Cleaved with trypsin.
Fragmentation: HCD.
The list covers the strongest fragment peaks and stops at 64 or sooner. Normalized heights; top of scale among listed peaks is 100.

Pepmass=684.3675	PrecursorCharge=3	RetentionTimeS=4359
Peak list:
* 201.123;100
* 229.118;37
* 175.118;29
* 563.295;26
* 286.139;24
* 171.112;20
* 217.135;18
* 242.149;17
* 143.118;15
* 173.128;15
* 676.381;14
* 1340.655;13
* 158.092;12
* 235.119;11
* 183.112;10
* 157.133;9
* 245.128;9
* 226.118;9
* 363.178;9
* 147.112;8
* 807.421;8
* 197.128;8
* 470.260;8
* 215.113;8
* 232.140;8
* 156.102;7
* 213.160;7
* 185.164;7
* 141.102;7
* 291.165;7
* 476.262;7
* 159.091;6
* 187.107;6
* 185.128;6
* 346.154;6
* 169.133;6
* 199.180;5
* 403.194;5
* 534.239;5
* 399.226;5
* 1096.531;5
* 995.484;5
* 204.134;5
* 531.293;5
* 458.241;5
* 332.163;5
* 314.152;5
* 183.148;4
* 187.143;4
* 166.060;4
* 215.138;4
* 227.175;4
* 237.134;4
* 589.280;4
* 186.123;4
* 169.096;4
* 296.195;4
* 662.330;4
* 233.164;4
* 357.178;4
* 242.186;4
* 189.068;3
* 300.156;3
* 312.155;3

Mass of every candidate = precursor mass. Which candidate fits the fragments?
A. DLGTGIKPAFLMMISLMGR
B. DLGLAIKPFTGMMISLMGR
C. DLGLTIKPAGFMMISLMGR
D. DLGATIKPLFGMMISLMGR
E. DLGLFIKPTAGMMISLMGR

B. Tally of matched b and y ions: 9 for A, 14 for B, 10 for C, 11 for D and 11 for E.

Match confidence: 0.99
Fragment annotation: internal LG-CO at 143.118 | internal LA-CO at 157.133 | y1-NH3 at 158.092 | internal LG at 171.112 | y1 at 175.118 | internal LA at 185.128 | internal GM at 189.068 | a2 at 201.123 | y2-NH3 at 215.113 | internal PF-CO at 217.135 | b2 at 229.118 | y2 at 232.140 | internal GLA at 242.149 | internal IK at 242.186 | internal PF at 245.128 | b3 at 286.139 | internal MIS-H2O at 314.152 | internal MIS at 332.163 | y3-NH3 at 346.154 | y3 at 363.178 | b4 at 399.226 | internal PFTG at 403.194 | b5 at 470.260 | y4 at 476.262 | internal PFTGM at 534.239 | y5 at 563.295 | y6 at 676.381 | y7 at 807.421 | y9 at 995.484 | y10 at 1096.531 | y12 at 1340.655